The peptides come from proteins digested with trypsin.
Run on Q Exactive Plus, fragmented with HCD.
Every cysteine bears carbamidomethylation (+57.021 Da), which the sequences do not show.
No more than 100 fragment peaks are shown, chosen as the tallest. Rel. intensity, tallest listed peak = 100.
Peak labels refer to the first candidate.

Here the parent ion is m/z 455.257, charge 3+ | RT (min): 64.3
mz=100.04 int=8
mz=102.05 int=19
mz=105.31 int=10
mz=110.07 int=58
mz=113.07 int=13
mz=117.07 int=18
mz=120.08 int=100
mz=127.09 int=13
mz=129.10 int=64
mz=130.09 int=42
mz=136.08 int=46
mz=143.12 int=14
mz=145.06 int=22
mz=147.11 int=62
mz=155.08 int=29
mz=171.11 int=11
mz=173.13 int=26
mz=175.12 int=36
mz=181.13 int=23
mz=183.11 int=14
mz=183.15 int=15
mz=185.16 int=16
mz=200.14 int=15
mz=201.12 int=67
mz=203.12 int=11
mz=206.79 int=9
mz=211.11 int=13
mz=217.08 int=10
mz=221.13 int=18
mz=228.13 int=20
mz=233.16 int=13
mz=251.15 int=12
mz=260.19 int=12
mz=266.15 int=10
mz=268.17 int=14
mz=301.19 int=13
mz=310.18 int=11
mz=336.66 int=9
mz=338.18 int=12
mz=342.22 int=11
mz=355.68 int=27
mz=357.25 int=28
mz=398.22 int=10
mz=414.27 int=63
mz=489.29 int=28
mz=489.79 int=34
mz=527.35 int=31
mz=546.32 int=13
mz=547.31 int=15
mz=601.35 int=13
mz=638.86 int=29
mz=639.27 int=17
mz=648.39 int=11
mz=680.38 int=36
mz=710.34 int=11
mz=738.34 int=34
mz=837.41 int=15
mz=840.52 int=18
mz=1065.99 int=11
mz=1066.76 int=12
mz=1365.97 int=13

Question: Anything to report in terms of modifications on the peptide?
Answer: Negative.

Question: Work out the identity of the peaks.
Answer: 129.10: y1-H2O; 414.27: y4; 147.11: y1; 110.07: imm(H); 130.09: y1-NH3; 738.34: b7; 489.79: y9^2 M+1; 527.35: y5; 638.86: y12^2; 489.29: y9^2; 357.25: y3; 145.06: b2; 102.05: imm(E); 840.52: y8; 117.07: a2; 639.27: b6; 837.41: b8; 268.17: internal IGP; 601.35: y11-H2O^2; 260.19: y2; 710.34: a7

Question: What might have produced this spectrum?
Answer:
- SGEIHDVVIGPLK (99%)

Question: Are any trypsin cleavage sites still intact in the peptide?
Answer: Missed sites: 0.

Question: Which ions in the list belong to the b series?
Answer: b2, b6, b7 and b8.

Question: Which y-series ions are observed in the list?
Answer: y1, y2, y3, y4, y5, y8, y9 and y12.